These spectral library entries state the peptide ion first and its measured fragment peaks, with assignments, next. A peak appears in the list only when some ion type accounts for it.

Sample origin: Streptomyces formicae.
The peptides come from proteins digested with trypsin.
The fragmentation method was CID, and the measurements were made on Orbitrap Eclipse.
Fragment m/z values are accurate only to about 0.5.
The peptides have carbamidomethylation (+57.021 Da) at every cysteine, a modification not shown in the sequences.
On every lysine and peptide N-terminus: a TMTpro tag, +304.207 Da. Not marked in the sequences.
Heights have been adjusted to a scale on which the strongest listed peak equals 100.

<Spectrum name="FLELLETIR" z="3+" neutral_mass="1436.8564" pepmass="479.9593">
<MZ>288.18 316.22 363.76 372.69 389.23 395.18 404.22 437.09 460.76 500.24 518.29 519.31 525.30 565.30 575.81 631.42 694.42 695.41 744.49 807.45 808.48</MZ>
<intensity>12.7 24.6 6.1 17.6 27.5 5.4 61.3 5.4 100.0 12.3 79.6 17.1 20.8 10.7 12.6 33.1 40.6 10.1 5.5 49.1 15.2</intensity>
<ion>"y2" "y5^2+" "y6-H2O^2+" "y6^2+" "y3" "b4-H2O^2+" "b4^2+" "y7^2+" "b5^2+" "y4-H2O" "y4" "y4 iso1" "b6^2+" "b2" "b7^2+" "y5" "b3" "b3 iso1" "y6" "b4" "b4 iso1"</ion>
</Spectrum>
ID confidence: almost certain